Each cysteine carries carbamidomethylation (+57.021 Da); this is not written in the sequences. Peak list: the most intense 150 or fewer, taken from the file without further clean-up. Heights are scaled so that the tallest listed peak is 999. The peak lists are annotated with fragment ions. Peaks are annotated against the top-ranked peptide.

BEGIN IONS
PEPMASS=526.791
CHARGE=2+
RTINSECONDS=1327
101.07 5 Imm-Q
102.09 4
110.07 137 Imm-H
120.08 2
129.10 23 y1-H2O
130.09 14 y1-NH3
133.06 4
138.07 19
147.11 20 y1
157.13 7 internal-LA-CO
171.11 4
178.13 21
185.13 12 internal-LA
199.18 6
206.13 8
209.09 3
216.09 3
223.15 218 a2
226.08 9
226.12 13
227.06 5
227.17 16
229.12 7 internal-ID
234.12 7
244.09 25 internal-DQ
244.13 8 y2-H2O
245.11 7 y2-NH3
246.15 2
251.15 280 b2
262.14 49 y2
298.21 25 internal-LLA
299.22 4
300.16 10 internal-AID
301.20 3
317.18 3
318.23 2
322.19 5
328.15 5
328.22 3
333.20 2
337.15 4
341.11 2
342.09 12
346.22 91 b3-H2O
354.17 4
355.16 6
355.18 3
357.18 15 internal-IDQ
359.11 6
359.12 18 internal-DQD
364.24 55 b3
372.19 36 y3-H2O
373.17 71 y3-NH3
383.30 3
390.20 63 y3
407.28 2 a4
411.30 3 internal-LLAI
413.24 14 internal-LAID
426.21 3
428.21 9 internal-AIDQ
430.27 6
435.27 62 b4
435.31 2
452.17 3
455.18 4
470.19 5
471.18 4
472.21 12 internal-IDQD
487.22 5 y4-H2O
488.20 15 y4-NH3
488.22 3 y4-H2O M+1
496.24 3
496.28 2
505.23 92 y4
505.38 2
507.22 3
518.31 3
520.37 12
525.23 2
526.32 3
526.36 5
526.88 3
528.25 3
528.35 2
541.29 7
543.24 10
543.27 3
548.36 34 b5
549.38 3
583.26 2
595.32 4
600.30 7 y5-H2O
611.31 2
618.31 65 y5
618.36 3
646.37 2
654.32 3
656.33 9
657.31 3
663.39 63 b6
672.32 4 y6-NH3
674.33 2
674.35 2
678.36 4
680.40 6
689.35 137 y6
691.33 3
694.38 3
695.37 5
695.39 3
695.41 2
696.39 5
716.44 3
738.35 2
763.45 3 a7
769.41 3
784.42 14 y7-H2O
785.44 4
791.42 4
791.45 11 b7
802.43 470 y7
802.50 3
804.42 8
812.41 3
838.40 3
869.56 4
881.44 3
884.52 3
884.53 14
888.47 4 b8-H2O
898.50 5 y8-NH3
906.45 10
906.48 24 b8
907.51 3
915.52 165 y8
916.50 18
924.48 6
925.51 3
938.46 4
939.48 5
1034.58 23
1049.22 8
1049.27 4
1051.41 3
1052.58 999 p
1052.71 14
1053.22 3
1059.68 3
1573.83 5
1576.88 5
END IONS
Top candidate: HLLAIDQDK (secure, 99%)
Mods: none
Molecular formula: C46H77N13O15
Matched intensity: 87%
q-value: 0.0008
Residues the ladder does not order: none

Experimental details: Species: Schistosoma haematobium. Experimental condition: strain: Egyptian strain. Cleaved with trypsin. MS used: TripleTOF 5600.